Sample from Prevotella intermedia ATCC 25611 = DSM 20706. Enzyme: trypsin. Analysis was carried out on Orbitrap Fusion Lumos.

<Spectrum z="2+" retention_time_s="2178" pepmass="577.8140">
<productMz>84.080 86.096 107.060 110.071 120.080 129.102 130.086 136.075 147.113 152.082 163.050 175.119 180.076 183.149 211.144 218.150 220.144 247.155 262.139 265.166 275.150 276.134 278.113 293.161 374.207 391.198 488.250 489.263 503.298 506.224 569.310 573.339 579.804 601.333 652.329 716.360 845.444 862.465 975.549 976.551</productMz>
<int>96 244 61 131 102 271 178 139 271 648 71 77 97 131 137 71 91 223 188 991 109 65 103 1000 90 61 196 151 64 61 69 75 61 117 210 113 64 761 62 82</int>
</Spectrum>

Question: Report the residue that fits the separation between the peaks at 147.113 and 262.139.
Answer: The gap equals 115.026 and corresponds to aspartate (D), which has a residue mass of 115.027.

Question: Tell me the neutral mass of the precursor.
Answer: The neutral mass is 1153.613 Da, from (m/z − 1.00728) × 2.

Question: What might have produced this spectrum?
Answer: [Acetyl]-HLPIYNLDK, highly likely, 85%

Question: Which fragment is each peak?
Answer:
imm(K-17)	84.080
imm(L/I)	86.096
imm(H)	110.071
y1-18	129.102
y1-17	130.086
imm(Y)	136.075
y1	147.113
a1	152.082
b1	180.076
LP-28 internal	183.149
LP internal	211.144
y2	262.139
a2	265.166
b2-18	275.150
YN internal	278.113
b2	293.161
y6-18(2+)	374.207
IYN internal	391.198
PIYN internal	488.250
y4	489.263
b4	503.298
YNLD internal	506.224
PIYNL internal	601.333
y5	652.329
PIYNLD internal	716.360
y7-17	845.444
y7	862.465
y8	975.549

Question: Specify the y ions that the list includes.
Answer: y1, y2, y4, y5, y7 and y8.

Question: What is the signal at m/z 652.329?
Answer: Ion y5 is the peak at m/z 652.329: the last 5 residues (YNLDK), charge 1+.